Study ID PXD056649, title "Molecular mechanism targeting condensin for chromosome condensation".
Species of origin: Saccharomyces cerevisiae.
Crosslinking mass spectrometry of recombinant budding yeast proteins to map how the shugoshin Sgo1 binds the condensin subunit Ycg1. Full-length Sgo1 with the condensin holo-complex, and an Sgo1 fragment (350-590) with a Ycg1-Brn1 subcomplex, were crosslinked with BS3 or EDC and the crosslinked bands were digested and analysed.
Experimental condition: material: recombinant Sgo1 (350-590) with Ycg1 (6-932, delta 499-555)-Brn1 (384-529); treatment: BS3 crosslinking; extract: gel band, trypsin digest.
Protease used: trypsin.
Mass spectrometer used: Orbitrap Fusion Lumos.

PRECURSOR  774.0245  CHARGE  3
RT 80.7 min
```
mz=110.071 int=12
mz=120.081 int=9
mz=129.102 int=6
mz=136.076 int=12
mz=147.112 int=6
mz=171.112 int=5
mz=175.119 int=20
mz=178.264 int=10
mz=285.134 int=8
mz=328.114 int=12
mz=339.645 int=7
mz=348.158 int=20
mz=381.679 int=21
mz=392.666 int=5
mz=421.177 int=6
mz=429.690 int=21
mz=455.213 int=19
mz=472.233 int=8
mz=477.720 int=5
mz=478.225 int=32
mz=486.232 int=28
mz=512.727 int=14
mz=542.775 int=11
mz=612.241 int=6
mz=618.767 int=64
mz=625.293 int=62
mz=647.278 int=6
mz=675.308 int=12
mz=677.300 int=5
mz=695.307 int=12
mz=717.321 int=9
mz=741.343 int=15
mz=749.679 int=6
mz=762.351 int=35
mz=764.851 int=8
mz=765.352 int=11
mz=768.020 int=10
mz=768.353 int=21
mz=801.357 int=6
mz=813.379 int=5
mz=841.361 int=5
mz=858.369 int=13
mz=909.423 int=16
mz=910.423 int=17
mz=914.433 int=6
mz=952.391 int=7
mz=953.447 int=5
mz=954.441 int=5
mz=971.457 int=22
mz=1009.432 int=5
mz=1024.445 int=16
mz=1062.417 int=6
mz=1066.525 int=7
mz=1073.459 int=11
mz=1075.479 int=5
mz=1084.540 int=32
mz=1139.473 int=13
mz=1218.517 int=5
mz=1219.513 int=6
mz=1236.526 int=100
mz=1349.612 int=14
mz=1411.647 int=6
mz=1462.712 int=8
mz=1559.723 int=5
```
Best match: SSSWRSAFDVPEWVDPNVQN [70%]
Neutral mass: 2319.052 Da
Fragment annotation: immonium F (120.081), b7 2+ (381.679), b8 2+ (455.213), b9 2+ (512.727), b12 2+ (675.308), b7 (762.351), precursor-H2O 3+ (768.020), b13 2+ (768.353), b8 (909.423), b8 13C (910.423), y8-H2O (953.447), y8 (971.457), b9 (1024.445), b12 (1349.612), y12 (1411.647)